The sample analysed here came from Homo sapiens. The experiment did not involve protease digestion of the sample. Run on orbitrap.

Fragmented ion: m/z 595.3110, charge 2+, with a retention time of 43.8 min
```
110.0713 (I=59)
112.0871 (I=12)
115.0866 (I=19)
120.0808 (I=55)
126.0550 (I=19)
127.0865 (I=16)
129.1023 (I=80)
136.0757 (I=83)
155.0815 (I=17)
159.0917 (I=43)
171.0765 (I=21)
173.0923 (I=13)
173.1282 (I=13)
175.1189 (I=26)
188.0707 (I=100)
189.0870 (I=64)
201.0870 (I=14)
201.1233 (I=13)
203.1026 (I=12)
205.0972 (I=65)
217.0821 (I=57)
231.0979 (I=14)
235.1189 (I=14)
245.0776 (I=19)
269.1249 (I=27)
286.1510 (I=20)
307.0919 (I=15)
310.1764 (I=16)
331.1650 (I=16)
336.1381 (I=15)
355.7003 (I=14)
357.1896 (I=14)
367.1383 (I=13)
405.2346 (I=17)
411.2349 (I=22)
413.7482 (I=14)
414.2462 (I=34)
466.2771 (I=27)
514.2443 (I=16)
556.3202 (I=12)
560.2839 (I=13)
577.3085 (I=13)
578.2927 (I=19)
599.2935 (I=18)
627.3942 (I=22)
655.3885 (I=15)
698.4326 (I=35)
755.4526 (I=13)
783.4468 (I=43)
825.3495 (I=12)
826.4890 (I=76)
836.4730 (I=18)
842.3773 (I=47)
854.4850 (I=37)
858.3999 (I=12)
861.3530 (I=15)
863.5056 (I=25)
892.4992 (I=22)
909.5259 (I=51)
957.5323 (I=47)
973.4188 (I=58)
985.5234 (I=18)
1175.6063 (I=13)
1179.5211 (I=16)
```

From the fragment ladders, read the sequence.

Precursor m/z = 595.3110, charge = 2+, neutral mass = 1188.607 Da.

b-ion series, N-terminus onward, starting at 1.007 (a proton):
b2 201.0870: +200.0797 = possibly A + E, or C + P (order not shown)
b3 357.1896: +156.1026 = R
b5 556.3202: +199.1306 = possibly A + K (order not shown)
b6 655.3885: +99.0683 = V
b7 783.4468: +128.0583 = Q
b8 854.4850: +71.0382 = A
b9 985.5234: +131.0384 = M
Step from the last b ion to MH+ less water: 186.08 = W

These singly charged ions give only part of the sequence: <200.0797>R<199.1306>VQAMW.

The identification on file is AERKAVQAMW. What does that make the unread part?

200.0797: AE, 200.080 by calculation
199.1306: KA, 199.132 by calculation
Peptide mass: 1188.607 Da (calculated).

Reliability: confident, 99%
Ion assignments: 112.0871 is immonium R-NH3 | 159.0917 is immonium W | 173.0923 is a2 | 201.0870 is b2 | 205.0972 is y1 | 336.1381 is y2 | 357.1896 is b3 | 556.3202 is b5 | 627.3942 is a6 | 655.3885 is b6 | 755.4526 is a7 | 783.4468 is b7 | 826.4890 is a8 | 836.4730 is b8-H2O | 854.4850 is b8 | 957.5323 is a9 | 985.5234 is b9
Likely also present: SEMNERNYF, charge 2, m/z 595.25; its peaks: 217.0821 is b2 | 599.2935 is y4 | 842.3773 is y6 | 861.3530 is b7 | 973.4188 is y7